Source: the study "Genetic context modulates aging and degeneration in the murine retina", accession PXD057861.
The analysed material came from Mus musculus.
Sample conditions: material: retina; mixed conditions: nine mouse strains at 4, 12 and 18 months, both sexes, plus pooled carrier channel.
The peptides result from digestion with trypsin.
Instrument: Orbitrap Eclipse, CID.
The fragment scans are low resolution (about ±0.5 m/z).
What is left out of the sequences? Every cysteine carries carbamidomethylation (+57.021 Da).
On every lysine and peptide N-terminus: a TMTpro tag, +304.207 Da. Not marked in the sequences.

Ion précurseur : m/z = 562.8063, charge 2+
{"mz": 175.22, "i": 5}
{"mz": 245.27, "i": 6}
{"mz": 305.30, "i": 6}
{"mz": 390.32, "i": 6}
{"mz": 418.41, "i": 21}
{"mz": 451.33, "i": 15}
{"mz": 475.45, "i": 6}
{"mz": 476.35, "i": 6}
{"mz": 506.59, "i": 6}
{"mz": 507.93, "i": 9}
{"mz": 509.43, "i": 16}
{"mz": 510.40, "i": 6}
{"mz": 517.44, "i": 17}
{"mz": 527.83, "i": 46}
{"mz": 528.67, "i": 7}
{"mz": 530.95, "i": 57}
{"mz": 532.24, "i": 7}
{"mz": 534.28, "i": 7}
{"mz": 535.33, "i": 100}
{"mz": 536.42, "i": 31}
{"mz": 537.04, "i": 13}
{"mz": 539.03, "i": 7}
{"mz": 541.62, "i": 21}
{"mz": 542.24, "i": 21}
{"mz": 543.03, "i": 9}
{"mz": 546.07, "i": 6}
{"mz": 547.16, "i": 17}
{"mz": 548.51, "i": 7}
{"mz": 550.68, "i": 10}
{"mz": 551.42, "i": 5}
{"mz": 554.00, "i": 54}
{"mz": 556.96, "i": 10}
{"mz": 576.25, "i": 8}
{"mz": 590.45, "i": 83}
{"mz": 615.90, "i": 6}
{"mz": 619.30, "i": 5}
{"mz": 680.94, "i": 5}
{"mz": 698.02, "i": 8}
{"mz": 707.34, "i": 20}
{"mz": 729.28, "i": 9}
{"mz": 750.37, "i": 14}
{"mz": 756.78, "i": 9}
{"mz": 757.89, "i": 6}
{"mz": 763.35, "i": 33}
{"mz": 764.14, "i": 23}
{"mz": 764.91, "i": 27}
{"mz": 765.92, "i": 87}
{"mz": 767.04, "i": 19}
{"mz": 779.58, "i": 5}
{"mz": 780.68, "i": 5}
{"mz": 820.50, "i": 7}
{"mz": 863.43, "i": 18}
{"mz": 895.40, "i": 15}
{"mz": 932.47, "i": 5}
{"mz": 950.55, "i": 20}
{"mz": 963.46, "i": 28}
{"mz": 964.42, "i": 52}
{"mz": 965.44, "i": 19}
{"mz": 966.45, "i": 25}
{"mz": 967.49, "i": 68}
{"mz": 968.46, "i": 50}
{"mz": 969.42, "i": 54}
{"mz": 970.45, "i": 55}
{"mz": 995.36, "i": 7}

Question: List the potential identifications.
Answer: LGDCISR (confidence 95%)

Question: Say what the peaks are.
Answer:
| m/z | ion |
|---|---|
| 175.22 | y1 |
| 245.27 | y2-NH3 |
| 390.32 | a1 |
| 418.41 | b1 |
| 475.45 | b2 |
| 535.33 | y4 |
| 536.42 | y4 isotope |
| 554.00 | prec-H2O^2+ |
| 590.45 | b3 |
| 707.34 | y6 |
| 750.37 | b4 |
| 863.43 | b5 |
| 932.47 | b6-H2O |
| 950.55 | b6 |

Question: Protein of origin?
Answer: CD166 antigen (Alcam, Q61490), residues 154 to 160.

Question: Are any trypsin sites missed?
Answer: The peptide contains none.

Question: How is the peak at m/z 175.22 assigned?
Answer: The annotation at m/z 175.22 is y1, which stands for the last residue (R), charge 1+.